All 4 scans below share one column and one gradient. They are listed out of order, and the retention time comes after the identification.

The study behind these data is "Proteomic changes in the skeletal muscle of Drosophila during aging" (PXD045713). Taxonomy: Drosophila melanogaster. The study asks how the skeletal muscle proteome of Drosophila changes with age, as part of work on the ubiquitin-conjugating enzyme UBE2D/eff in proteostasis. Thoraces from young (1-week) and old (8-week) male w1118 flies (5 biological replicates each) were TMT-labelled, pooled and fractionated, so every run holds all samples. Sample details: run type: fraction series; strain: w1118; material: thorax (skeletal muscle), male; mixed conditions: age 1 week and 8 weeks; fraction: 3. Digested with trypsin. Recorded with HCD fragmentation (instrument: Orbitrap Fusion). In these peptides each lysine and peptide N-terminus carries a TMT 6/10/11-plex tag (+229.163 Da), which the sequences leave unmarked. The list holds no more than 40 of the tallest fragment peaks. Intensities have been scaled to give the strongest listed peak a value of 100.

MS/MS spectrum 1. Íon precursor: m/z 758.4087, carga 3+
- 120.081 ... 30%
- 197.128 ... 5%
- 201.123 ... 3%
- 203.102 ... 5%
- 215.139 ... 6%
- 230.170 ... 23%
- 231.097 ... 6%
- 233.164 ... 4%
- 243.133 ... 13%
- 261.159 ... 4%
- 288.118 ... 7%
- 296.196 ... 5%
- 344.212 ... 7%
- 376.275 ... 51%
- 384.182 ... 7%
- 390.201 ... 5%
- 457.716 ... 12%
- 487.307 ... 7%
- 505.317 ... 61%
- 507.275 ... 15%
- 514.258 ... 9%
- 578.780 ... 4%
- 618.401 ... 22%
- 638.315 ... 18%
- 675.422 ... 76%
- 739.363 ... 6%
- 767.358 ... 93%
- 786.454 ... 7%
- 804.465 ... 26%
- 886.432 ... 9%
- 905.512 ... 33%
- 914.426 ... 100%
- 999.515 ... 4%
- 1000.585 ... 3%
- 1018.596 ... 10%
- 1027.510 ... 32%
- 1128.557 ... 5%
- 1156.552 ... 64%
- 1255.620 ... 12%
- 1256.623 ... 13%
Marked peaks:
914.426,b5
767.358,b4
675.422,y4
1156.552,b7
505.317,y2
376.275,y1
905.512,y6
1027.510,b6
120.081,immonium F
804.465,y5
230.170,whole tag
618.401,y3
638.315,b3
507.275,b2
1256.623,b8+i
243.133,int(LE)
1255.620,b8
1018.596,y7
886.432,a5
786.454,y5-H2O
487.307,y2-H2O
344.212,b1
288.118,int(TEG)
231.097,int(TE)
739.363,a4
215.139,int(LT)
1128.557,a7
197.128,int(LT-H2O)
390.201,int(EFL)
203.102,int(TE-CO)
261.159,int(FL)
233.164,int(FL-CO)
999.515,a6
1000.585,y7-H2O
Call: NYMEFLEVLTEGLEK, probability 99%
Recorded at 146.7 min

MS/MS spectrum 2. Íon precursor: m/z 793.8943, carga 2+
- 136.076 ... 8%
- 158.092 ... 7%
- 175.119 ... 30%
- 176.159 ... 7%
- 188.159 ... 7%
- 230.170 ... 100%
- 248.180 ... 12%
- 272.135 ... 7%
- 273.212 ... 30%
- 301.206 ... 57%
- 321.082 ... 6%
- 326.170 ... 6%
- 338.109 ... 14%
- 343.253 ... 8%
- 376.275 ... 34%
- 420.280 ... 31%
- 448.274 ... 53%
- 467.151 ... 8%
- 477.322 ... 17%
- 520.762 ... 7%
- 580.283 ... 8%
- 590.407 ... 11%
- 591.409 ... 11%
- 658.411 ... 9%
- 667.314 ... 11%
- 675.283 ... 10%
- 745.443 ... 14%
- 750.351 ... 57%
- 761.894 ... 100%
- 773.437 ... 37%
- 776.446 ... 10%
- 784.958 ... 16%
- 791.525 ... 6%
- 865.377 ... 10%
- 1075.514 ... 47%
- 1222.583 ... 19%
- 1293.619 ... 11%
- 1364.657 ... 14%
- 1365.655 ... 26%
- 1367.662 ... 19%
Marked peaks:
230.170,whole tag
761.894,parent-CH4SO^2
750.351,y6-CH4SO
301.206,b1
448.274,b2
1075.514,y9-CH4SO
773.437,b5
420.280,a2
175.119,y1
273.212,a1
1222.583,y10-CH4SO
745.443,a5
667.314,y5
865.377,y7-CH4SO
658.411,b4
136.076,immonium Y
580.283,y4
158.092,y1-NH3
272.135,y2-NH3
326.170,int(PLD)
Call: AFPLDM[Oxidation]SQYNR, probability 99%
Recorded at 64.1 min

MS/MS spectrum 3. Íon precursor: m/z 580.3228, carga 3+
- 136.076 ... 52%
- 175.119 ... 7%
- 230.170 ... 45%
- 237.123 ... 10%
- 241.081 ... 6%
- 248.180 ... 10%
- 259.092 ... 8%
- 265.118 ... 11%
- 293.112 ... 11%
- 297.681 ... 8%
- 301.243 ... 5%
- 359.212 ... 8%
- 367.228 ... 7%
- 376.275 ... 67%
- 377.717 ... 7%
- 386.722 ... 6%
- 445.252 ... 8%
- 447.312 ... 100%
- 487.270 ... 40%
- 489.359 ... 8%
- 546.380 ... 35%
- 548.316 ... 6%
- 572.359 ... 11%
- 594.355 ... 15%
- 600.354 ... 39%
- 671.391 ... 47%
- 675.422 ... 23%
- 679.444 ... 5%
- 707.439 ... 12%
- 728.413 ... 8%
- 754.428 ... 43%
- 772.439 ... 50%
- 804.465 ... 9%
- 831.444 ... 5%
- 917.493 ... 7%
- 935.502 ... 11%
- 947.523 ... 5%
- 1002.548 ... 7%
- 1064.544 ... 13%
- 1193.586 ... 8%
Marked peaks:
447.312,y2
376.275,y1
136.076,immonium Y
772.439,b5
671.391,b4
230.170,whole tag
754.428,b5-H2O
487.270,b2
600.354,b3
546.380,y3
675.422,y4
1064.544,b7
265.118,int(TY)
935.502,b6
572.359,a3
293.112,int(YE)
237.123,int(TY-CO)
804.465,y5
1193.586,b8
359.212,b1
259.092,int(EE)
917.493,b6-H2O
241.081,int(EE-H2O)
Call: EQIATYEEVAK, probability 99%
Recorded at 56.0 min

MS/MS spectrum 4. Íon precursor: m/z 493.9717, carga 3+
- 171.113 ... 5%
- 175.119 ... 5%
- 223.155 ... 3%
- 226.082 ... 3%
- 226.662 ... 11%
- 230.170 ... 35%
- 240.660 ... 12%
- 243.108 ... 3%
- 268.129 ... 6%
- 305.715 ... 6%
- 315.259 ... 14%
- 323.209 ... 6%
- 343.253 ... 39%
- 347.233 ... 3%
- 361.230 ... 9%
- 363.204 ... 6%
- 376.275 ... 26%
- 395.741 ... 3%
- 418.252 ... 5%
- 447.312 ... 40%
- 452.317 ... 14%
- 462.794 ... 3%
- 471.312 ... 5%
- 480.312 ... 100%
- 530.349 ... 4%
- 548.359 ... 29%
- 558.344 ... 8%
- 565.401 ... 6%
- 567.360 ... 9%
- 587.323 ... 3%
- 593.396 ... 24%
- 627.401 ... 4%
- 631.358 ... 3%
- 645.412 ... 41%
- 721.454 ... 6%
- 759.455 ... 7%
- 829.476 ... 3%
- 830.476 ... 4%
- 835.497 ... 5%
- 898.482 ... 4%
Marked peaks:
480.312,b2
645.412,y4
447.312,y2
343.253,b1
230.170,whole tag
548.359,y3
376.275,y1
593.396,b3
315.259,a1
452.317,a2
240.660,b2^2
361.230,b4^2
759.455,y5
565.401,a3
721.454,b4
323.209,y4^2
835.497,b5
418.252,b5^2
627.401,y4-H2O
530.349,y3-H2O
243.108,int(QN)
Call: IHIQNPTAK, probability 99%
Recorded at 42.4 min